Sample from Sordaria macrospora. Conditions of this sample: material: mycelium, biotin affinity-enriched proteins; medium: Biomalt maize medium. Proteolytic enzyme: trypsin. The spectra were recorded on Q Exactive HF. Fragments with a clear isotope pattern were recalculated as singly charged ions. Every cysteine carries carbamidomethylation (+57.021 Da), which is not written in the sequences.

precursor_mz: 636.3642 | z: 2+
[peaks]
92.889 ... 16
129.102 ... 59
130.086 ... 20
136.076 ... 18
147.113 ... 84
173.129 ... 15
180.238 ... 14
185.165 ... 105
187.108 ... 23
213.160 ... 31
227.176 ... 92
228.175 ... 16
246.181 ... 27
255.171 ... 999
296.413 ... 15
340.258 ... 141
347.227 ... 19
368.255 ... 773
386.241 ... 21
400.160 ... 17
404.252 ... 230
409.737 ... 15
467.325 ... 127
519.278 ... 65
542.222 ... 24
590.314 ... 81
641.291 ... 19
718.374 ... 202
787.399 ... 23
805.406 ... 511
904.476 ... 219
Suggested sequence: [Formyl]-ILLVSGAADGTVK
How sure: probable
Formula: C56H98N14O19 | Calculated mass: 1270.7133 Da | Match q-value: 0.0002
Annotation: 129.102 -> y1-H2O, 130.086 -> y1-NH3, 147.113 -> y1, 185.165 -> int. LV-CO, 187.108 -> int. VS, 213.160 -> int. LV, 227.176 -> a2, 246.181 -> y2, 255.171 -> b2, 340.258 -> a3, 347.227 -> y3, 368.255 -> b3, 386.241 -> y4-H2O, 404.252 -> y4, 467.325 -> b4, 519.278 -> y5, 590.314 -> y6, 718.374 -> y8, 787.399 -> y9-H2O, 805.406 -> y9, 904.476 -> y10